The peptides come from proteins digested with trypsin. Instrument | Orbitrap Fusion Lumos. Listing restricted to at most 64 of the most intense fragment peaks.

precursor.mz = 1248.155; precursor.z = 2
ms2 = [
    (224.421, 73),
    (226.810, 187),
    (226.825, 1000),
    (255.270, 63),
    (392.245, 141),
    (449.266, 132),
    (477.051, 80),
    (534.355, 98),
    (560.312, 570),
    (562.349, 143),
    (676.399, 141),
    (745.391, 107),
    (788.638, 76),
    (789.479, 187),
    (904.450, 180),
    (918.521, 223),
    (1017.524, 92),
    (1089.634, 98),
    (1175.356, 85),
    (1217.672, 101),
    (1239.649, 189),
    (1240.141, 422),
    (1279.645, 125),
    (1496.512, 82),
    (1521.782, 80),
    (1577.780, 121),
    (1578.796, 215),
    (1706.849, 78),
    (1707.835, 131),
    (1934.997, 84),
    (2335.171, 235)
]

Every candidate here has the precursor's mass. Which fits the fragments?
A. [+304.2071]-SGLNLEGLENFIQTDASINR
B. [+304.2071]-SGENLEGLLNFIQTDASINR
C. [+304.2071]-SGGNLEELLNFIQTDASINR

(A)
How many b and y ions match? 12 for A, 6 for B and 6 for C.

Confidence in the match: 0.99
Fragment matches: 560.312 [y5+], 1240.141 [prec-NH3++ 13C], 918.521 [b6+], 1578.796 [y14+ 13C], 1239.649 [prec-NH3++], 789.479 [b5+], 904.450 [y8+], 562.349 [b3+], 392.245 [b1+], 676.399 [b4+], 449.266 [b2+], 1577.780 [y14+], 1217.672 [b9+], 534.355 [a3+], 1017.524 [y9+], 1706.849 [y15+]